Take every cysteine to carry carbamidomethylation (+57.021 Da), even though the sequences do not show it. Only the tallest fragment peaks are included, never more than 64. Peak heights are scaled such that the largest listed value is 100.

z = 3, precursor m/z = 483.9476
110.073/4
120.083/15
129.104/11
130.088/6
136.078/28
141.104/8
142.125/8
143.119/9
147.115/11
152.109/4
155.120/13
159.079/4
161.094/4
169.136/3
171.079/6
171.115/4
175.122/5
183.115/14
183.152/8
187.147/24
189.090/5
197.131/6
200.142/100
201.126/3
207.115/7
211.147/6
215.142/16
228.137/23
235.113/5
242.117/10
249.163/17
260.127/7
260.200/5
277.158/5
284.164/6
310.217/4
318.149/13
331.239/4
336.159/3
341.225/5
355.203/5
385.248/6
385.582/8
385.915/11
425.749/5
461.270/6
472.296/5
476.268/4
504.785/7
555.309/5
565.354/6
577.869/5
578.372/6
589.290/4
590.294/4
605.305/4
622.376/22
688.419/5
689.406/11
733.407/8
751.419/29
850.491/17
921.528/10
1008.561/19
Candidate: NILTSAVEGPHALK, very strong
Modified residues: none
Precursor error: +15.3 ppm
Intensity explained: 61%
Source protein: VWA domain-containing protein (CNY62_04250, A0A1D2LLL7)
Taxon: Brochothrix thermosphacta
Order not fixed by the main ion series: N1-I2, P10-H11
Annotation: 110.073 -> imm H, 129.104 -> y1-H2O, 130.088 -> y1-NH3, 143.119 -> int. AV-CO, 147.115 -> y1, 159.079 -> int. SA, 161.094 -> int. TS-CO, 171.079 -> int. TS-H2O, 171.115 -> int. AV, 187.147 -> int. LT-CO, 189.090 -> int. TS, 197.131 -> int. LT-H2O, 200.142 -> a2, 215.142 -> int. LT, 228.137 -> b2, 242.117 -> int. TSA-H2O, 260.127 -> int. TSA, 260.200 -> y2, 331.239 -> y3, 341.225 -> b3, 425.749 -> y8 2+, 461.270 -> y9 2+, 504.785 -> y10 2+, 555.309 -> y11 2+, 565.354 -> y5, 622.376 -> y6, 733.407 -> y7-H2O, 751.419 -> y7, 850.491 -> y8, 921.528 -> y9, 1008.561 -> y10

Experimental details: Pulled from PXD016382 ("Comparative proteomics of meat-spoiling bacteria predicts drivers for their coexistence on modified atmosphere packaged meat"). Cells lysed in 8 M urea by bead beating, reduced (DTT), alkylated (chloroacetamide), trypsin digested, desalted; nanoLC C18 50 min gradient on Q Exactive HF-X, DDA, HCD, positive mode, label-free quantification. Sample details: material: bacterial cells; medium: meat simulation medium; time: exponential growth phase. The proteins had been digested by trypsin. The instrument in this experiment was Q Exactive HF-X; ions were fragmented by HCD.